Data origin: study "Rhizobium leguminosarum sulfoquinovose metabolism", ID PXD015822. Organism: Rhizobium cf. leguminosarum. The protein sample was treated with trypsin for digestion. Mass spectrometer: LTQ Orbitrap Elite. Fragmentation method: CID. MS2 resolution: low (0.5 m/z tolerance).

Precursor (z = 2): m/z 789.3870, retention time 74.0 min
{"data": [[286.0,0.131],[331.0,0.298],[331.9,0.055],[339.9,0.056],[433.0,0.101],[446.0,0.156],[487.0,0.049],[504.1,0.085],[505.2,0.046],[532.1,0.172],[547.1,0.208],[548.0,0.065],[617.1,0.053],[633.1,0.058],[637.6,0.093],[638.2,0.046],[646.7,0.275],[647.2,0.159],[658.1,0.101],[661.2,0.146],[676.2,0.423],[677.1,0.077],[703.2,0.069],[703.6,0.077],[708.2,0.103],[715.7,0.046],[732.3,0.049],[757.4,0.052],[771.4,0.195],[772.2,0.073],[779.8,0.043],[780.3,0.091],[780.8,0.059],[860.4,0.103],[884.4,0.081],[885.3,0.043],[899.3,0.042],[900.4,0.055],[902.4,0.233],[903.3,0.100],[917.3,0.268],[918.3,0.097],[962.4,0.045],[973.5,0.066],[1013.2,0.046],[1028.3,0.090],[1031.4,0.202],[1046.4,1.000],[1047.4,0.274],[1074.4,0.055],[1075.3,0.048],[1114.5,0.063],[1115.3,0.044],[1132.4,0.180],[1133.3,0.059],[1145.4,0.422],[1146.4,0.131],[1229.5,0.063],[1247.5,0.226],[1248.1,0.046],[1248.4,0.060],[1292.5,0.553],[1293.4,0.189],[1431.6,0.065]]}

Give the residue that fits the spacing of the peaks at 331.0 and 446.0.
A gap of 115.0 fits aspartate (D), residue mass 115.0.

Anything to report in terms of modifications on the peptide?
No, there is none to report.

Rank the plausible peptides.
DGIFVEQLETDPSK
Confidence in the match: 0.99

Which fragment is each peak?
331.0 is y3, 446.0 is y4, 547.1 is y5, 676.2 is y6, 917.3 is y8, 1046.4 is y9, 1145.4 is y10, 1292.5 is y11, 646.7 is y11++, 703.2 is y12++, 286.0 is b3, 433.0 is b4, 532.1 is b5, 661.2 is b6, 902.4 is b8, 1031.4 is b9, 1132.4 is b10, 1247.5 is b11, 1431.6 is b13, 658.1 is y6-H2O, 899.3 is y8-H2O, 900.4 is y8-NH3, 1028.3 is y9-H2O, 1114.5 is b10-H2O, 1229.5 is b11-H2O, 504.1 is a5, 633.1 is a6, 780.3 is precursor-H2O++, 548.0 is y5 isotope, 677.1 is y6 isotope, 903.3 is b8 isotope, 918.3 is y8 isotope, 1047.4 is y9 isotope, 1133.3 is b10 isotope, 1146.4 is y10 isotope, 1293.4 is y11 isotope

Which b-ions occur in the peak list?
b3, b4, b5, b6, b8, b9, b10, b11 and b13.